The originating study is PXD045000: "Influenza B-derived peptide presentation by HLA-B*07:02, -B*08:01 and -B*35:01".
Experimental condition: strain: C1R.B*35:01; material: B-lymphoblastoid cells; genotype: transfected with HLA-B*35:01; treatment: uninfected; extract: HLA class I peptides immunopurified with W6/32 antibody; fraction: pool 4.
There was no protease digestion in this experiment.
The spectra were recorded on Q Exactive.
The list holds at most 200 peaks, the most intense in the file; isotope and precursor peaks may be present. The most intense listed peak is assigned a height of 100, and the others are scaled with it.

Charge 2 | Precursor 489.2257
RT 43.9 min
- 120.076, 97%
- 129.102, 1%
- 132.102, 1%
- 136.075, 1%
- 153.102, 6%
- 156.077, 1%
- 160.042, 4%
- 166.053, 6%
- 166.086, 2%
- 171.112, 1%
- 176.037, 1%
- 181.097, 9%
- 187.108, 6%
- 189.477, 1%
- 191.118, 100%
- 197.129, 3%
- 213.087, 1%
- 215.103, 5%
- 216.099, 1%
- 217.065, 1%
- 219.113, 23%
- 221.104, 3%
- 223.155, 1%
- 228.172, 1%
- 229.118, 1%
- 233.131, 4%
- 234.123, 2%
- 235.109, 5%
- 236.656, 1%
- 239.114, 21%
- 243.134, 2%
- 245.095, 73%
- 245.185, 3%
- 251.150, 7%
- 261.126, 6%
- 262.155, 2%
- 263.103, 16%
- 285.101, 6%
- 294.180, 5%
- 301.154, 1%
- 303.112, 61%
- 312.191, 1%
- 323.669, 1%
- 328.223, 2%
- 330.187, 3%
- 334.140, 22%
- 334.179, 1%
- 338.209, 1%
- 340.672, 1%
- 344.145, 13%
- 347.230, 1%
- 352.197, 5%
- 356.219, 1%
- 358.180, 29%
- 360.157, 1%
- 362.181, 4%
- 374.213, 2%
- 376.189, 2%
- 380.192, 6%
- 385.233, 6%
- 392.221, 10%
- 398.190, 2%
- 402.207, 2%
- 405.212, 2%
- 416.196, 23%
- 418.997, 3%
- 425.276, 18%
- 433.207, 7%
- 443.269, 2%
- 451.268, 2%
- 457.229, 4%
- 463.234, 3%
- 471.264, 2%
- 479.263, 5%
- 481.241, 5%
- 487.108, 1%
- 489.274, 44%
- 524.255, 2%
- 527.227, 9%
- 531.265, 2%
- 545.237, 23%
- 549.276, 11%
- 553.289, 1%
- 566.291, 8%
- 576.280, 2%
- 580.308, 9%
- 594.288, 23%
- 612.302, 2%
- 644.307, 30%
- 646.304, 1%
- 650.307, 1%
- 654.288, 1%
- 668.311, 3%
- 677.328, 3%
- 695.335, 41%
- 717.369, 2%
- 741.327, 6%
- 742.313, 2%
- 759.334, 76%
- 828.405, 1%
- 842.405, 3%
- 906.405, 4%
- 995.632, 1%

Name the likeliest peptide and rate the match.
AFDVEIHM[+15.9949], 0.99

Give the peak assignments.
ion	m/z
y1	166.05
internal-DV-CO	187.11
a2	191.12
internal-DV	215.10
b2	219.11
internal-IH-CO	223.16
internal-VE	229.12
internal-FD-CO	235.11
y2-CH4SO	239.11
internal-EI	243.13
internal-IH	251.15
internal-FD	263.10
y2-H2O	285.10
y2	303.11
b3	334.14
internal-DVE	344.15
y3-CH4SO	352.20
internal-EIH-H2O	362.18
internal-EIH	380.19
a4	405.21
y3	416.20
b4	433.21
internal-DVEI	457.23
internal-VEIH	479.26
y4-CH4SO	481.24
y4-H2O	527.23
y4	545.24
y5-CH4SO	580.31
y5	644.31
y6-CH4SO	695.34
y6-H2O	741.33
y6	759.33
y7-CH4SO	842.41
y7	906.41

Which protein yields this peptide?
Zinc finger protein 217 (ZNF217, O75362), residues 140 to 147.